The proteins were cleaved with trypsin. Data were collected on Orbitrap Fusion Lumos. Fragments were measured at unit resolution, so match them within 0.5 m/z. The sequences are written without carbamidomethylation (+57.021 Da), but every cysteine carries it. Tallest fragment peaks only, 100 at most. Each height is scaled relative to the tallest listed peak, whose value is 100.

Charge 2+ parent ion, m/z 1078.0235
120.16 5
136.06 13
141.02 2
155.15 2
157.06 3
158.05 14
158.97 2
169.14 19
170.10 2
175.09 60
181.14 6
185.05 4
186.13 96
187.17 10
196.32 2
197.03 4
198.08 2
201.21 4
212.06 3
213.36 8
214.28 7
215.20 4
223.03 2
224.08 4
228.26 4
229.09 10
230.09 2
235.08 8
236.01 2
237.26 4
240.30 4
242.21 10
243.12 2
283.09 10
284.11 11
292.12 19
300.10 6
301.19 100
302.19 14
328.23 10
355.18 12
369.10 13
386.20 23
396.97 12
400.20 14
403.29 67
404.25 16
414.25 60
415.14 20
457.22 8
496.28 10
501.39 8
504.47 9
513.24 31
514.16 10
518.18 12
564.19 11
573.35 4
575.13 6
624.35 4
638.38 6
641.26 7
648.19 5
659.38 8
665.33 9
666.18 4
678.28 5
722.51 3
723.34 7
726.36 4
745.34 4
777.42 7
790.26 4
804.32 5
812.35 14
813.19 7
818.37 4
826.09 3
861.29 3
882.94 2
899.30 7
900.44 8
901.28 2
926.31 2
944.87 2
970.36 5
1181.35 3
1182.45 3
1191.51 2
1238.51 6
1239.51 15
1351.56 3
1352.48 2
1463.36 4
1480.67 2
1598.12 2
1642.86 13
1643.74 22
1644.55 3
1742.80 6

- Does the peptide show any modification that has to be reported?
  No.

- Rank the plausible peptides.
  NADIVYQLGPNASFFDLDR
Assignment confidence: 0.99

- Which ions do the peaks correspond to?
  - 120.16: immonium F
- 136.06: immonium Y
- 157.06: y_1-H2O
- 158.05: a_2 or y_1-NH3
- 169.14: b_2-NH3
- 175.09: y_1
- 186.13: b_2
- 283.09: b_3-H2O
- 284.11: b_3-NH3
- 301.19: b_3
- 386.20: a_4 or y_3-NH3
- 403.29: y_3
- 404.25: y_3 isotope
- 414.25: b_4
- 415.14: b_4 isotope
- 496.28: b_5-NH3
- 513.24: b_5
- 514.16: b_5 isotope
- 518.18: y_4
- 659.38: b_6-NH3
- 665.33: y_5
- 666.18: y_5 isotope
- 804.32: b_7
- 812.35: y_6
- 813.19: y_6 isotope
- 900.44: b_8-NH3
- 901.28: b_8-NH3 isotope
- 970.36: y_8
- 1642.86: y_14

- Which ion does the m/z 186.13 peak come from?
  m/z 186.13, ion b_2, the first 2 residues (NA), charge 1+.